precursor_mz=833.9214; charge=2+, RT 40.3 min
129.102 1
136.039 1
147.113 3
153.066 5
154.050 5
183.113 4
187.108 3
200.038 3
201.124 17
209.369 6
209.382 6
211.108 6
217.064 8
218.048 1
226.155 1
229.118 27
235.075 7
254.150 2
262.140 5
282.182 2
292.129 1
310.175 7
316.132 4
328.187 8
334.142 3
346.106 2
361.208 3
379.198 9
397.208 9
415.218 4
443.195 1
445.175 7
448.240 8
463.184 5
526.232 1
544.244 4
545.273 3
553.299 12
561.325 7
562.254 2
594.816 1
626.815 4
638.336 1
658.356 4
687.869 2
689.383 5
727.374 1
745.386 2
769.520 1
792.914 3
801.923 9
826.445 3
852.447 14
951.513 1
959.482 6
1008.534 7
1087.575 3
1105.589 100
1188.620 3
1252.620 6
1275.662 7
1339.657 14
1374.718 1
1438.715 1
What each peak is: 1105.589 y10+; 229.118 b2+; 201.124 a2+; 1339.657 y12+; 852.447 y7+; 553.299 y10++; 397.208 b4-H2O+; 801.923 precursor-CH4SO++; 217.064 internal SM[Oxidation]-H2O; 448.240 y4+; 328.187 b3+; 1008.534 y9+; 1275.662 y12-CH4SO+; 561.325 y5+; 310.175 b3-H2O+; 235.075 internal SM[Oxidation]; 1252.620 y11+; 211.108 b2-H2O+; 689.383 y6+; 262.140 y2+; 544.244 b5-H2O+; 658.356 internal PGVYQL; 415.218 b4+; 316.132 internal VSM[Oxidation]-H2O; 626.815 y11++; 1087.575 y10-H2O+; 545.273 internal PGVYQ; 361.208 y3+; 334.142 internal VSM[Oxidation]; 147.113 y1+; 187.108 internal VS; 1188.620 y11-CH4SO+; 562.254 b5+; 254.150 internal PGV; 594.816 y11-CH4SO++; 1438.715 y13+; 129.102 y1-H2O+; 951.513 y8+; 1374.718 y13-CH4SO+; 292.129 internal YQ
Best hit: EVVSM[Oxidation]PGVYQLSVDK (99%)
Modifications: oxidation on M5
Elemental formula: C73H119N17O25S
Error: -0.1 ppm
Intensity explained: 81%
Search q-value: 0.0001
Stretches of unproven order: E1-V2

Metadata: The sample is from Synechocystis sp. PCC 6803 substr. GT-I. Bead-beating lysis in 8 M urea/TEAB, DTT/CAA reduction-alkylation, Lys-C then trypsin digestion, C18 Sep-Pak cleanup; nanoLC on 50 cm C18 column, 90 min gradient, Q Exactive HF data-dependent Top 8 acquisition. Sample conditions: strain: PCC 6803 substrain GT-I; material: cells; medium: BG-11; setting: turbidostat photobioreactor, artificial day-night light regime, 7% CO2. Enzyme: trypsin. Recorded with HCD fragmentation (instrument: Q Exactive HF).